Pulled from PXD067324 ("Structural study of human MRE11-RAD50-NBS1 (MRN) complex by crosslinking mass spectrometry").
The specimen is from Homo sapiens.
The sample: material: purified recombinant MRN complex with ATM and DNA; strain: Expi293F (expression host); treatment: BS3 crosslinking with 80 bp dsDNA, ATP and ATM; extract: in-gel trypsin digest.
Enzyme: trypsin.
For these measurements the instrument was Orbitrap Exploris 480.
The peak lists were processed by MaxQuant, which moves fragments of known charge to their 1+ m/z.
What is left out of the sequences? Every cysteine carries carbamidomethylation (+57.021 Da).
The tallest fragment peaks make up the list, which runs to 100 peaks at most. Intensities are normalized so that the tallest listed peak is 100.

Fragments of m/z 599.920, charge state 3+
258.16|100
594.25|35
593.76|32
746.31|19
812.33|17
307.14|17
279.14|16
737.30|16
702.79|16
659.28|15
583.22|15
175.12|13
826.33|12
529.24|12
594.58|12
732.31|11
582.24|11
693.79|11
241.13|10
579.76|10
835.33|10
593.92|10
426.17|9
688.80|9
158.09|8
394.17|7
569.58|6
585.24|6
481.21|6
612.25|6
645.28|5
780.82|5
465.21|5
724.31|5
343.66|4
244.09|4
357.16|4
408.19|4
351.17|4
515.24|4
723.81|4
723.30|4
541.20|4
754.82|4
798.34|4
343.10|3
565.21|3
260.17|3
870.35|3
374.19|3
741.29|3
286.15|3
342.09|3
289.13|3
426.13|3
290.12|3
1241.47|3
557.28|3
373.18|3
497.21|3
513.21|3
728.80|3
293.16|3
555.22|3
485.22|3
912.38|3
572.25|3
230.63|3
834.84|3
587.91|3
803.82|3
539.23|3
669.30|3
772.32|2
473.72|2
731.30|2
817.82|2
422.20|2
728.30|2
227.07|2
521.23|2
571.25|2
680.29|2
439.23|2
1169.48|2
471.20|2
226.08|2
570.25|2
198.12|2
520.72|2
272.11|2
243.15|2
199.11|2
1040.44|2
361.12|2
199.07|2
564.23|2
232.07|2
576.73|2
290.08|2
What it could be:
  RERDEENQEMSSCK	0.99
PTMs: only the fixed ones
Calculated monoisotopic mass: 1796.7418 Da
Cleavages seen: 11 of 13
Protein: Nibrin (NBN, O60934)
Measured neutral mass: 1796.738 Da
Order not shown by the fragments: R1-E2, R3-D4
Annotation: 226.08 (EN-H2O internal); 244.09 (EN internal); 258.16 (a2); 279.14 (b4++); 286.15 (b2); 289.13 (y2-H2O); 290.12 (y2-NH3); 307.14 (y2); 343.66 (b5++); 394.17 (y3); 408.19 (b6++); 426.17 (y7-H2O++); 465.21 (b7++); 481.21 (y4); 520.72 (b8-NH3++); 521.23 (b8-NH3++ isotope); 529.24 (b8++); 557.28 (b4); 585.24 (b9-NH3++); 593.76 (b9++); 593.92 (parent-H2O+++); 594.25 (b9++ isotope); 612.25 (y5); 659.28 (b10++); 669.30 (b5-NH3); 693.79 (b11-H2O++); 702.79 (b11++); 737.30 (b12-H2O++); 741.29 (y6); 746.31 (b12++); 798.34 (b6-NH3); 812.33 (y13-H2O++); 817.82 (b13-NH3++); 826.33 (b13++); 912.38 (b7-NH3); 1040.44 (b8-NH3); 1169.48 (b9-NH3); 1241.47 (y10)